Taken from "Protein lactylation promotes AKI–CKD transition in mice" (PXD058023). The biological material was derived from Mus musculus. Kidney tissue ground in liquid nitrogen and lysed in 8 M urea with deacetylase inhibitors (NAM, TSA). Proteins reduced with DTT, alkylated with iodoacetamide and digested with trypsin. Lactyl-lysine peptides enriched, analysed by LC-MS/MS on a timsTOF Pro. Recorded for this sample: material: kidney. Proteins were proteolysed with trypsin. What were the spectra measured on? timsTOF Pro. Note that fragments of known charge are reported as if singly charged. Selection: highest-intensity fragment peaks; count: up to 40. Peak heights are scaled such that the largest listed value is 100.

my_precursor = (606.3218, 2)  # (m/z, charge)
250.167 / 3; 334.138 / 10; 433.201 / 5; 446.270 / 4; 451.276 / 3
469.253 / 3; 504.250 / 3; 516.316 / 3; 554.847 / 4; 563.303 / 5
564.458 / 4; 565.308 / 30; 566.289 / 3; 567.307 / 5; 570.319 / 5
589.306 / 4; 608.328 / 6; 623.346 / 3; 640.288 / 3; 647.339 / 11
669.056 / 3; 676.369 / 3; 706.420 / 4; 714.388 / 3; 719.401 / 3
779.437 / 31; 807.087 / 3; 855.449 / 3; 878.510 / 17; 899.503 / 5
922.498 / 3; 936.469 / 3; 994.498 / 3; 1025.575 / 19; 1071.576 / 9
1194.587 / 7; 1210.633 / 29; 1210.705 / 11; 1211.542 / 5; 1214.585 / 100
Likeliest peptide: DAFVK(hib)GIYGR (low)
Fragment matches:
250.167 / 3 "?"; 334.138 / 10 "b3+"; 433.201 / 5 "b4+"; 446.270 / 4 "?"; 451.276 / 3 "?"
469.253 / 3 "?"; 504.250 / 3 "?"; 516.316 / 3 "?"; 554.847 / 4 "?"; 563.303 / 5 "?"
564.458 / 4 "?"; 565.308 / 30 "y5+"; 566.289 / 3 "?"; 567.307 / 5 "?"; 570.319 / 5 "?"
589.306 / 4 "?"; 608.328 / 6 "?"; 623.346 / 3 "?"; 640.288 / 3 "?"; 647.339 / 11 "b5+"
669.056 / 3 "?"; 676.369 / 3 "?"; 706.420 / 4 "?"; 714.388 / 3 "?"; 719.401 / 3 "?"
779.437 / 31 "y6+"; 807.087 / 3 "?"; 855.449 / 3 "?"; 878.510 / 17 "y7+"; 899.503 / 5 "?"
922.498 / 3 "?"; 936.469 / 3 "?"; 994.498 / 3 "?"; 1025.575 / 19 "y8+"; 1071.576 / 9 "?"
1194.587 / 7 "?"; 1210.633 / 29 "?"; 1210.705 / 11 "?"; 1211.542 / 5 "?"; 1214.585 / 100 "?"